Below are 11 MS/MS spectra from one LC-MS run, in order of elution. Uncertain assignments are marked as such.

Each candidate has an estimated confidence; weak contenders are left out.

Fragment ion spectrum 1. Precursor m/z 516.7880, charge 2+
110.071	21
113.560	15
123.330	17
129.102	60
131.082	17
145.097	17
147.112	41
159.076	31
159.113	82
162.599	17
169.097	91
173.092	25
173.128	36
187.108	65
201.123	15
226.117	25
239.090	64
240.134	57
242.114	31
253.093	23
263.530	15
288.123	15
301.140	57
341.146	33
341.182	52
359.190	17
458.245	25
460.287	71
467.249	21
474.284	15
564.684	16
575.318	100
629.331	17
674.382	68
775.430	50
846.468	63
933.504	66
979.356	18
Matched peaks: 129.102 (y1-H2O), 131.082 (int. SA-CO), 145.097 (int. AT-CO), 147.112 (y1), 159.076 (int. SA), 159.113 (a2), 169.097 (b2-H2O), 173.092 (int. AT), 187.108 (b2), 201.123 (y2-NH3), 240.134 (b3-H2O), 341.182 (b4-H2O), 359.190 (b4), 458.245 (y9-H2O(2+)), 460.287 (y4), 467.249 (y9(2+)), 575.318 (y5), 674.382 (y6), 775.430 (y7), 846.468 (y8), 933.504 (y9)
Interpretation: VSATVDGK(cam)AK
Certainty: favoured

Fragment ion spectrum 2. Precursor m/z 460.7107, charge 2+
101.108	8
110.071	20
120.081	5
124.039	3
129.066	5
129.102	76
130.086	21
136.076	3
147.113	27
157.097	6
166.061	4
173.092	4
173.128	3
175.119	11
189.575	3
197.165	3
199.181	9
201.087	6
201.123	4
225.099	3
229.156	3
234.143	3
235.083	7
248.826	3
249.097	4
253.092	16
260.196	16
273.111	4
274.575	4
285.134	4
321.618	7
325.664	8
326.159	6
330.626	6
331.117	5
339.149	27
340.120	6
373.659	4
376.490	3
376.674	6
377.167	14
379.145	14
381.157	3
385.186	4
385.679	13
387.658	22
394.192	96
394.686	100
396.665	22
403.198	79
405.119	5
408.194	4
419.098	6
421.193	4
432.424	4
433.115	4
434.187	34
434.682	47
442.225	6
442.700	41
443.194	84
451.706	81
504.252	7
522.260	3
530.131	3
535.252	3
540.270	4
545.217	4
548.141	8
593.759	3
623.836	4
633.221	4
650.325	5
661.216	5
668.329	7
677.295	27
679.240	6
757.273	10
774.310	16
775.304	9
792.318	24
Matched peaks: 101.108 (Imm-K), 110.071 (Imm-H), 129.102 (y1-H2O), 130.086 (y1-NH3), 147.113 (y1), 225.099 (a2), 235.083 (b2-H2O), 253.092 (b2), 260.196 (y2), 274.575 (b4(2+)), 325.664 (y5-H2O(2+)), 331.117 (b5(2+)), 379.145 (b6-NH3(2+)), 387.658 (b6(2+)), 394.192 (y6-H2O(2+)), 394.686 (y6-NH3(2+)), 403.198 (y6(2+)), 433.115 (int. HQE(ca)), 451.706 (p-H2O(2+)), 522.260 (y4-H2O), 530.131 (b4-H2O), 540.270 (y4), 548.141 (b4), 668.329 (y5), 774.310 (b6)
Interpretation: DHQEILK with a calcium ion in place of two protons (+37.947 Da); the site is not settled
Certainty: probable

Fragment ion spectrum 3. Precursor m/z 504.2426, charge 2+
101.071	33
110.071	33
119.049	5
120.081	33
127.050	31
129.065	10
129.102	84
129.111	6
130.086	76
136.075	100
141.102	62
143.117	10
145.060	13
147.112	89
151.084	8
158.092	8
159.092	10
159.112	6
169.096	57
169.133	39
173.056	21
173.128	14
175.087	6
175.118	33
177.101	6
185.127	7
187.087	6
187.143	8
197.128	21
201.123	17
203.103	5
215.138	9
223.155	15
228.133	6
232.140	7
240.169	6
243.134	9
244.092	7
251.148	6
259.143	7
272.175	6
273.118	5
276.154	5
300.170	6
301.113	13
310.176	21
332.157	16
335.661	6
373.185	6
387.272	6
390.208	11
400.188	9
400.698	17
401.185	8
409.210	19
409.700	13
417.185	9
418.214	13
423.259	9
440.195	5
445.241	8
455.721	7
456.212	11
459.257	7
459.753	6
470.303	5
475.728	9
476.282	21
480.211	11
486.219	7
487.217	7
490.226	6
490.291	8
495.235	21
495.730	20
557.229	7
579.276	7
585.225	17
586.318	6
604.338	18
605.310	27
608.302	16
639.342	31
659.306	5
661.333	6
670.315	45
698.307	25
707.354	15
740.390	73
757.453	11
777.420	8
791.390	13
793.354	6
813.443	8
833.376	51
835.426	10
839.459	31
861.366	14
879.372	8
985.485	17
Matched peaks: none made
Interpretation: no reliable match

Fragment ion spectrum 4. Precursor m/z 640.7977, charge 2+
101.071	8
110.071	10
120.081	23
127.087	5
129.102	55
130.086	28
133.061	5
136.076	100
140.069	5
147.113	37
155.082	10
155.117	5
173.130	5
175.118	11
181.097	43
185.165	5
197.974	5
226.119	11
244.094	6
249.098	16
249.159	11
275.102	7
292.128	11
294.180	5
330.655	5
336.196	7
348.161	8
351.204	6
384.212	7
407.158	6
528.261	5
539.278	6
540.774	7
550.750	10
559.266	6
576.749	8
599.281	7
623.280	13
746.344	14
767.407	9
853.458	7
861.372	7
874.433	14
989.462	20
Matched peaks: 101.071 (Imm-Q), 120.081 (Imm-F), 129.102 (y1-H2O), 130.086 (y1-NH3), 136.076 (Imm-Y), 147.113 (y1), 244.094 (int. QD), 275.102 (b2-NH3), 292.128 (b2), 294.180 (y2), 351.204 (y3), 407.158 (b3), 550.750 (y9-NH3(2+)), 559.266 (y9(2+)), 599.281 (y5), 746.344 (y6), 874.433 (y7), 989.462 (y8)
Interpretation: YQDKFPEGFK + a sodium ion in place of a proton (+21.982 Da) (site open)
Certainty: probable

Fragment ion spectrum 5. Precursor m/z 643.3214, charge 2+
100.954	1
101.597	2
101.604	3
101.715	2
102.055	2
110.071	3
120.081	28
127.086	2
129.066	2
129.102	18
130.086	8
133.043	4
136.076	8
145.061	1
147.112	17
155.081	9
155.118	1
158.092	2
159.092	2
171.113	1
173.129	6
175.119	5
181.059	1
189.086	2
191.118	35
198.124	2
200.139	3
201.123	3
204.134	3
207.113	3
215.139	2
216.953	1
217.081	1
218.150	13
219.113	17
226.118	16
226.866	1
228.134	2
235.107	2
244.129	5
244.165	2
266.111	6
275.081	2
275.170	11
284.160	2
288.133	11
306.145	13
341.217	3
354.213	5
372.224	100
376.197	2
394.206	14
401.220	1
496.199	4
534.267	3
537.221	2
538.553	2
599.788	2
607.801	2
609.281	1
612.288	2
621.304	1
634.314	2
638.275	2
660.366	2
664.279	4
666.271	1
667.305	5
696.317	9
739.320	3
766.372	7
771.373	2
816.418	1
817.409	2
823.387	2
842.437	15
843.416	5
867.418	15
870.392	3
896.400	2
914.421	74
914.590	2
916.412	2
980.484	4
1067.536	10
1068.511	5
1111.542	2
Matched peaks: 120.081 (Imm-F), 127.086 (int. PG-CO), 129.066 (int. GA), 129.102 (y1-H2O), 130.086 (y1-NH3), 147.112 (y1), 155.081 (int. PG), 191.118 (a2), 200.139 (y2-H2O), 201.123 (y2-NH3), 207.113 (int. FS-CO), 215.139 (int. LT), 218.150 (y2), 219.113 (b2), 226.118 (int. PGA), 235.107 (int. FS), 275.170 (y3), 288.133 (b3-H2O), 306.145 (b3), 354.213 (y4-H2O), 372.224 (y4), 401.220 (b4-H2O), 534.267 (y11(2+)), 607.801 (y12(2+)), 634.314 (p-H2O(2+)), 667.305 (y7), 766.372 (y8), 867.418 (y9), 896.400 (b9-H2O), 914.421 (b9), 1067.536 (y11), 1068.511 (b11)
Interpretation: AFSLTVTGDPGAK + a sodium ion in place of a proton (+21.982 Da) (site open)
Certainty: probable

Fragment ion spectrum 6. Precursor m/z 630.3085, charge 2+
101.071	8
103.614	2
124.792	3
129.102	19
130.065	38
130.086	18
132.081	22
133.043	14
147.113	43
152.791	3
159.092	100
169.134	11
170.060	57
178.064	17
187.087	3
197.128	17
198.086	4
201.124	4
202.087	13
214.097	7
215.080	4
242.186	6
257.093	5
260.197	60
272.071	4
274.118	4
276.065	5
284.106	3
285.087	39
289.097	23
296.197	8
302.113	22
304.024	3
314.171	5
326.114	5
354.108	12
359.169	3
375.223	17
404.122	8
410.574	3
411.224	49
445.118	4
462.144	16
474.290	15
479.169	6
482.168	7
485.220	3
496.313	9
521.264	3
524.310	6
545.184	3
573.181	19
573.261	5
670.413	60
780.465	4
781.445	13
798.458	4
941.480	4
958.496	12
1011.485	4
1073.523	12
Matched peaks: 101.071 (Imm-Q), 129.102 (y1-H2O), 130.086 (y1-NH3), 133.043 (Imm-C(cam)), 147.113 (y1), 159.092 (Imm-W), 169.134 (int. PV-CO), 197.128 (int. PV), 242.186 (y2-H2O), 260.197 (y2), 274.118 (a2), 276.065 (int. DC(cam)), 284.106 (b2-H2O), 289.097 (int. C(cam)Q), 296.197 (int. PVV), 302.113 (b2), 314.171 (int. VVD), 375.223 (y3), 404.122 (int. DC(cam)Q), 411.224 (int. PVVD), 462.144 (b3), 474.290 (y4), 485.220 (int. C(cam)QPV), 524.310 (int. PVVDI), 573.181 (b4-NH3), 670.413 (y6), 780.465 (y7-H2O), 781.445 (y7-NH3), 941.480 (y8-NH3), 958.496 (y8), 1073.523 (y9)
Interpretation: WDC(cam)QPVVDIK
Certainty: secure

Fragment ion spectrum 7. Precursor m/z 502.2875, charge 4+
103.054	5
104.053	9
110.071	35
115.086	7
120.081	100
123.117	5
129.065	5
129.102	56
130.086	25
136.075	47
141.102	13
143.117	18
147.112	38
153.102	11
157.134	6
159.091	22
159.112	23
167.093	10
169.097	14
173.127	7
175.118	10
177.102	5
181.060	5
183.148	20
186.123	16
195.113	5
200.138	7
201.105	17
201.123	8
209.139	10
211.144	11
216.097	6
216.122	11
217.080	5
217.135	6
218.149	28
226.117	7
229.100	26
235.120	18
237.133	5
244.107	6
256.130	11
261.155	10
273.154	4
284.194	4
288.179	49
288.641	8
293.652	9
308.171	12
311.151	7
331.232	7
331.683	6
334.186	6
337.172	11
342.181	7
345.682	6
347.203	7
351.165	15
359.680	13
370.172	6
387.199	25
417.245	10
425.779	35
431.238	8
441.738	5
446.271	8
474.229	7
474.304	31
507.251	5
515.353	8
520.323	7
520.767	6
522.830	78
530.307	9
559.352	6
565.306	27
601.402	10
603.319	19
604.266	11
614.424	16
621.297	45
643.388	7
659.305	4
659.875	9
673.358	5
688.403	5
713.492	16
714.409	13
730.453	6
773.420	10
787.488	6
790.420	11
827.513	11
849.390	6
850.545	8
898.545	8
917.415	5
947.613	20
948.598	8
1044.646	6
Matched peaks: 104.053 (Imm-M), 110.071 (Imm-H), 120.081 (Imm-F), 129.102 (y1-H2O), 130.086 (y1-NH3), 147.112 (y1), 200.138 (y2-H2O), 201.123 (y2-NH3), 218.149 (y2), 284.194 (int. VLA), 311.151 (b5(2+)), 331.232 (y3), 334.186 (int. PHV), 342.181 (int. PML), 351.165 (b6-NH3(2+)), 359.680 (b6(2+)), 387.199 (int. K(cam)SN), 425.779 (y8(2+)), 431.238 (int. PPHV), 474.229 (int. SK(cam)SN), 474.304 (y9(2+)), 507.251 (b4), 515.353 (y5), 522.830 (y10(2+)), 530.307 (int. PPHVV), 604.266 (b5-NH3), 614.424 (y6), 621.297 (b5), 643.388 (int. PPHVVL), 713.492 (y7), 849.390 (b7), 850.545 (y8), 947.613 (y9), 1044.646 (y10)
Interpretation: FSK(cam)SNPMLPPHVVLAIAK
Certainty: uncertain
Runners-up: (cam)-FSKSNPMLPPHVVLAIAK (outside chance)
These differ only in where the modification sits.

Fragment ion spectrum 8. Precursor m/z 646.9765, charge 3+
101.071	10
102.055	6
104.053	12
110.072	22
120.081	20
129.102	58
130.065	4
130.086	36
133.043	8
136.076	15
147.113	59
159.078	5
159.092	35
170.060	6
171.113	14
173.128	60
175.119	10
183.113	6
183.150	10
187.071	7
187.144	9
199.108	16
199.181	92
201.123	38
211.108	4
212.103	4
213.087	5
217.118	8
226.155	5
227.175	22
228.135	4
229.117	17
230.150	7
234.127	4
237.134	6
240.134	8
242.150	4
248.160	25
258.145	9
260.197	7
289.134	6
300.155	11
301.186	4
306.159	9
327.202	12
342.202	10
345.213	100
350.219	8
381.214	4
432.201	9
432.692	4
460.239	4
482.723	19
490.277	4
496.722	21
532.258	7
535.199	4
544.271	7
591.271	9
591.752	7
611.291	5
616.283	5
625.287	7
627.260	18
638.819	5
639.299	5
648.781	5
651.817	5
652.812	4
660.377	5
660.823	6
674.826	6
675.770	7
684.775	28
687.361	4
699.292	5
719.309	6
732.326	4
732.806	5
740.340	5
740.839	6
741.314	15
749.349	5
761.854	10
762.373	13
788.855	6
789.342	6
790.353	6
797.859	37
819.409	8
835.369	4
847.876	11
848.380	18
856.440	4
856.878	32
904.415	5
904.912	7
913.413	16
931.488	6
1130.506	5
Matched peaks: 101.071 (Imm-Q), 102.055 (Imm-E), 104.053 (Imm-M), 129.102 (y1-H2O), 130.086 (y1-NH3), 147.113 (y1), 199.181 (a2), 227.175 (b2), 230.150 (y2-H2O), 240.134 (int. VGT-H2O), 248.160 (y2), 258.145 (int. VGT), 327.202 (y3-H2O), 345.213 (y3), 460.239 (y4), 732.326 (b7-NH3), 749.349 (b7), 847.876 (y16-H2O(2+)), 848.380 (y16-H2O(2+)+i), 856.878 (y16(2+)), 904.415 (y17-H2O(2+)), 904.912 (y17-NH3(2+)), 913.413 (y17(2+)), 1130.506 (b11-H2O)
Interpretation: ILDALQGNEVGTVMDPTK + a calcium ion in place of two protons (+37.947 Da) (site open)
Certainty: uncertain

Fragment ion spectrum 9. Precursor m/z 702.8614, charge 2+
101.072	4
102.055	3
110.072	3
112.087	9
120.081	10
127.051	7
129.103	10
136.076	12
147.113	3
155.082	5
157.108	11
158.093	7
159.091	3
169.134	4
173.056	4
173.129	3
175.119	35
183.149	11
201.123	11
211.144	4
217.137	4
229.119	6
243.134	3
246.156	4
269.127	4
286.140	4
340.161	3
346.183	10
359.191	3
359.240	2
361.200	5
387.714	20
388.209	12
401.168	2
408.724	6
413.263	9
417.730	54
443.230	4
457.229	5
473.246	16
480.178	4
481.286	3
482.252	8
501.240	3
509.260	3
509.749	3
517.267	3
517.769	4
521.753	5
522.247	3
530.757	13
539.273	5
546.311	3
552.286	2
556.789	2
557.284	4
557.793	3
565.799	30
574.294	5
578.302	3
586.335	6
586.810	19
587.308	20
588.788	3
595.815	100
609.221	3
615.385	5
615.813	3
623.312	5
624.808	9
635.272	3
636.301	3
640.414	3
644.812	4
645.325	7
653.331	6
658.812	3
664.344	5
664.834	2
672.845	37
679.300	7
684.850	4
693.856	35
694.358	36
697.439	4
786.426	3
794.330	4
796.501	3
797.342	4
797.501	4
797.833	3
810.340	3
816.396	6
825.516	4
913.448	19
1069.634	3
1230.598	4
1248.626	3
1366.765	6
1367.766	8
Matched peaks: none made
Interpretation: unknown

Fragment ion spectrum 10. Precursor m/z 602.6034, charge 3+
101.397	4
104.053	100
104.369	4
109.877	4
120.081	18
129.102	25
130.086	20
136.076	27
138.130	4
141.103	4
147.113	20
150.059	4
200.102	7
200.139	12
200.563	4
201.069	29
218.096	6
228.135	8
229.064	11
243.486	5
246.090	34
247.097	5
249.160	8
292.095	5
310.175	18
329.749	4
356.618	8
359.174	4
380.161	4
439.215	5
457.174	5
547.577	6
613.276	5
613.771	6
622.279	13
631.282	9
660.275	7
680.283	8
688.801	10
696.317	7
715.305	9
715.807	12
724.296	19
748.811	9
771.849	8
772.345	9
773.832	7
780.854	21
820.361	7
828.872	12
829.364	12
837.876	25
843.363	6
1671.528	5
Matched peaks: 104.053 (Imm-M), 129.102 (y1-H2O), 130.086 (y1-NH3), 136.076 (Imm-Y), 147.113 (y1), 200.139 (int. NL-CO), 218.096 (a2), 228.135 (int. NL), 229.064 (b2-NH3), 246.090 (b2), 310.175 (y2), 359.174 (b3), 439.215 (y3), 622.279 (y10-H2O(2+)), 631.282 (y10(2+)), 680.283 (y11-NH3(2+)), 688.801 (y11(2+)), 696.317 (y5), 715.305 (y12-H2O(2+)), 715.807 (y12-NH3(2+)), 771.849 (y13-H2O(2+)), 772.345 (y13-NH3(2+)), 780.854 (y13(2+)), 828.872 (y14-H2O(2+)), 829.364 (y14-NH3(2+)), 837.876 (y14(2+))
Interpretation: MNLADEISVVQEEYK + a calcium ion in place of two protons (+37.947 Da) (site open)
Certainty: probable

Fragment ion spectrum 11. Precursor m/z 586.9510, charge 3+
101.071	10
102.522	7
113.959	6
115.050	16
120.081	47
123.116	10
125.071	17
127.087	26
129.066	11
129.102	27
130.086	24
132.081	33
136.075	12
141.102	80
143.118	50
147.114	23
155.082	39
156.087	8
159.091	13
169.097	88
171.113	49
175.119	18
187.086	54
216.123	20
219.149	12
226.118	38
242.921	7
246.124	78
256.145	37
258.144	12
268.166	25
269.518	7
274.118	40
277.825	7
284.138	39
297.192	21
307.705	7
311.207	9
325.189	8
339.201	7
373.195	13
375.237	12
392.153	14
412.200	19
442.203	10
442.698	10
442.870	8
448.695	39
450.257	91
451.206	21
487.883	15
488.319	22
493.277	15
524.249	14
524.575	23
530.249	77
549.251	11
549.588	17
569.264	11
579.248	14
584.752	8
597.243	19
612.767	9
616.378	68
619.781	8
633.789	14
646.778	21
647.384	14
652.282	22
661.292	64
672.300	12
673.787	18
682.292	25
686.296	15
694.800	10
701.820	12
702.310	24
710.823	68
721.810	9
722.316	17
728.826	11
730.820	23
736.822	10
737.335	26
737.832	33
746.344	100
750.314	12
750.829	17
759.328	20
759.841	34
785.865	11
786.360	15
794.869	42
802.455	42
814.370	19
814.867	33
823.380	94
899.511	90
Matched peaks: 101.071 (Imm-Q), 120.081 (Imm-F), 129.102 (y1-H2O), 130.086 (y1-NH3), 143.118 (a2), 147.114 (y1), 171.113 (b2), 226.118 (int. GPA), 258.144 (y2-NH3), 268.166 (b3), 311.207 (a4), 325.189 (int. GPAV), 339.201 (b4), 493.277 (y4), 530.249 (y14(3+)), 579.248 (y10-NH3(2+)), 652.282 (y11-H2O(2+)), 661.292 (y11(2+)), 701.820 (y12-H2O(2+)), 702.310 (y12-NH3(2+)), 710.823 (y12(2+)), 737.335 (y13-H2O(2+)), 737.832 (y13-NH3(2+)), 746.344 (y13(2+)), 785.865 (y14-H2O(2+)), 786.360 (y14-NH3(2+)), 794.869 (y14(2+)), 814.370 (y15-H2O(2+)), 814.867 (y15-NH3(2+)), 823.380 (y15(2+))
Interpretation: LGPAVFSADIQEAFQK with a calcium ion in place of two protons (+37.947 Da); the site is not settled
Certainty: uncertain

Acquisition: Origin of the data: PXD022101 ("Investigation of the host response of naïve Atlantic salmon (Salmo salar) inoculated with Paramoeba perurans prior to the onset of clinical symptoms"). Organism: Salmo salar. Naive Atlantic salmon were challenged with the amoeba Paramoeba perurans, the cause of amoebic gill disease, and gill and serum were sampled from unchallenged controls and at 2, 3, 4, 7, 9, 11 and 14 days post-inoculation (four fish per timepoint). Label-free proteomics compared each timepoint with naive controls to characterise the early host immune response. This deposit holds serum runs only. Conditions of this sample: material: blood serum. enzyme=trypsin. These are HCD spectra acquired on Q Exactive.